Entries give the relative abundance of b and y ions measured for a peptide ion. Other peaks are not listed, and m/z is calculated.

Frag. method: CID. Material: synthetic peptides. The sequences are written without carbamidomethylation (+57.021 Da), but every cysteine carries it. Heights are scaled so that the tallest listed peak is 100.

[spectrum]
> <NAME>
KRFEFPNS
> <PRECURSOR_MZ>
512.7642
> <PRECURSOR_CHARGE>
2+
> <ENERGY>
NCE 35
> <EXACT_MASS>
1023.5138
| Product m/z | norm. int. [%] | ion |
| ---: | ---: | ---: |
| 220.093 | 5 | y2 |
| 285.203 | 5 | b2 |
| 317.146 | 55 | y3 |
| 354.695 | 3 | b5^2 |
| 403.221 | 23 | b6^2 |
| 432.272 | 4 | b3 |
| 460.243 | 62 | b7^2 |
| 464.214 | 26 | y4 |
| 561.314 | 31 | b4 |
| 708.383 | 100 | b5 |
| 740.325 | 3 | y6 |
| 805.436 | 8 | b6 |
| 896.426 | 5 | y7 |

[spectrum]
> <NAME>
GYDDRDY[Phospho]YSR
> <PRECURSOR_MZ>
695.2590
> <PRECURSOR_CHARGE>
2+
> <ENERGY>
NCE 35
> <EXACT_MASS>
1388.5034
| Product m/z | norm. int. [%] | ion |
| ---: | ---: | ---: |
| 262.151 | 2 | y2 |
| 425.214 | 4 | y3 |
| 470.190 | 57 | y6^2 |
| 527.703 | 100 | y7^2 |
| 585.217 | 19 | y8^2 |
| 607.247 | 5 | b5 |
| 608.203 | 1 | b9^2 |
| 666.748 | 9 | y9^2 |
| 668.244 | 39 | y4 |
| 722.274 | 28 | b6 |
| 783.271 | 8 | y5 |
| 939.372 | 1 | y6 |
| 965.304 | 4 | b7 |
| 1054.399 | 1 | y7 |
| 1128.367 | 7 | b8 |
| 1169.426 | 1 | y8 |
| 1215.399 | 4 | b9 |

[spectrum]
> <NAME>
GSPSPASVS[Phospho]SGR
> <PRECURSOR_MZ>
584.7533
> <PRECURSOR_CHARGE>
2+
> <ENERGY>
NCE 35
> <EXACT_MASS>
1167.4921
| Product m/z | norm. int. [%] | ion |
| ---: | ---: | ---: |
| 319.172 | 3 | y3 |
| 329.146 | 7 | b4 |
| 372.158 | 6 | y7^2 |
| 420.684 | 15 | y8^2 |
| 464.200 | 41 | y9^2 |
| 486.171 | 7 | y4 |
| 497.235 | 3 | b6 |
| 512.727 | 100 | y10^2 |
| 556.243 | 2 | y11^2 |
| 672.271 | 5 | y6 |
| 683.336 | 3 | b8 |
| 743.308 | 3 | y7 |
| 840.361 | 26 | y8 |
| 927.393 | 2 | y9 |
| 1024.446 | 2 | y10 |

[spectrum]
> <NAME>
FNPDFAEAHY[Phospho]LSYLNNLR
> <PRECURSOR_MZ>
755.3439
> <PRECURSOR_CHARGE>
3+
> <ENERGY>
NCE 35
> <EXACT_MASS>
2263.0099
| Product m/z | norm. int. [%] | ion |
| ---: | ---: | ---: |
| 262.119 | 6 | b2 |
| 396.722 | 1 | y6^2 |
| 516.289 | 7 | y4 |
| 621.267 | 1 | b5 |
| 629.373 | 4 | y5 |
| 636.740 | 2 | b10^2 |
| 686.824 | 1 | y10^2 |
| 692.304 | 3 | b6 |
| 693.282 | 5 | b11^2 |
| 722.343 | 3 | y11^2 |
| 736.798 | 12 | b12^2 |
| 786.864 | 1 | y12^2 |
| 792.436 | 4 | y6 |
| 818.329 | 3 | b13^2 |
| 822.383 | 3 | y13^2 |
| 874.871 | 2 | b14^2 |
| 879.468 | 6 | y7 |
| 895.917 | 4 | y14^2 |
| 931.893 | 1 | b15^2 |
| 953.430 | 2 | y15^2 |
| 988.914 | 1 | b16^2 |
| 992.552 | 2 | y8 |
| 1001.957 | 100 | y16^2 |
| 1058.978 | 2 | y17^2 |

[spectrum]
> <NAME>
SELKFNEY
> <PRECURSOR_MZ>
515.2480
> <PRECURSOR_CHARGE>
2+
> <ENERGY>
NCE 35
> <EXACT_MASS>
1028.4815
| Product m/z | norm. int. [%] | ion |
| ---: | ---: | ---: |
| 182.081 | 39 | y1 |
| 217.082 | 50 | b2 |
| 311.124 | 6 | y2 |
| 330.166 | 13 | b3 |
| 407.211 | 4 | y6^2 |
| 425.167 | 27 | y3 |
| 458.261 | 10 | b4 |
| 471.732 | 2 | y7^2 |
| 572.235 | 12 | y4 |
| 605.329 | 4 | b5 |
| 700.330 | 28 | y5 |
| 719.372 | 16 | b6 |
| 813.414 | 89 | y6 |
| 848.415 | 100 | b7 |

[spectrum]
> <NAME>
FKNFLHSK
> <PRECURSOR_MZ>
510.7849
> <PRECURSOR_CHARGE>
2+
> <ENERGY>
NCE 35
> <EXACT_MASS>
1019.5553
| Product m/z | norm. int. [%] | ion |
| ---: | ---: | ---: |
| 147.113 | 2 | y1 |
| 234.145 | 23 | y2 |
| 242.648 | 7 | y4^2 |
| 276.171 | 4 | b2 |
| 371.204 | 28 | y3 |
| 373.203 | 7 | y6^2 |
| 390.214 | 34 | b3 |
| 394.216 | 4 | b6^2 |
| 437.251 | 16 | y7^2 |
| 437.732 | 15 | b7^2 |
| 484.288 | 19 | y4 |
| 537.282 | 13 | b4 |
| 631.356 | 100 | y5 |
| 650.366 | 19 | b5 |
| 787.425 | 40 | b6 |
| 873.494 | 6 | y7 |
| 874.457 | 15 | b7 |

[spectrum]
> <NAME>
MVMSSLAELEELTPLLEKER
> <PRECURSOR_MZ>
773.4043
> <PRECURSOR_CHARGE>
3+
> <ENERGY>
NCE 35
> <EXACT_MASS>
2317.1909
| Product m/z | norm. int. [%] | ion |
| ---: | ---: | ---: |
| 231.116 | 3 | b2 |
| 362.157 | 1 | b3 |
| 614.351 | 1 | y10^2 |
| 649.305 | 2 | b6 |
| 678.872 | 2 | y11^2 |
| 735.414 | 2 | y12^2 |
| 799.935 | 3 | y13^2 |
| 835.454 | 17 | y14^2 |
| 891.996 | 10 | y15^2 |
| 935.512 | 12 | y16^2 |
| 979.028 | 28 | y17^2 |
| 1044.548 | 100 | y18^2 |
| 1094.083 | 8 | y19^2 |

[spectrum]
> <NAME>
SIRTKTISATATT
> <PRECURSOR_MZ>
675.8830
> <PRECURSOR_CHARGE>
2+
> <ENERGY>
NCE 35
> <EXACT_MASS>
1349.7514
| Product m/z | norm. int. [%] | ion |
| ---: | ---: | ---: |
| 221.113 | 5 | y2 |
| 357.224 | 12 | b3 |
| 393.198 | 3 | y4 |
| 400.753 | 5 | b7^2 |
| 444.269 | 6 | b8^2 |
| 447.251 | 3 | y9^2 |
| 458.272 | 8 | b4 |
| 464.235 | 5 | y5 |
| 479.788 | 12 | b9^2 |
| 497.774 | 3 | y10^2 |
| 530.311 | 31 | b10^2 |
| 551.267 | 19 | y6 |
| 565.830 | 72 | b11^2 |
| 575.825 | 14 | y11^2 |
| 586.367 | 25 | b5 |
| 616.354 | 100 | b12^2 |
| 632.367 | 9 | y12^2 |
| 664.351 | 3 | y7 |
| 687.415 | 9 | b6 |
| 765.399 | 5 | y8 |
| 800.499 | 50 | b7 |
| 887.531 | 11 | b8 |
| 958.568 | 33 | b9 |
| 994.542 | 5 | y10 |
| 1059.616 | 11 | b10 |
| 1130.653 | 14 | b11 |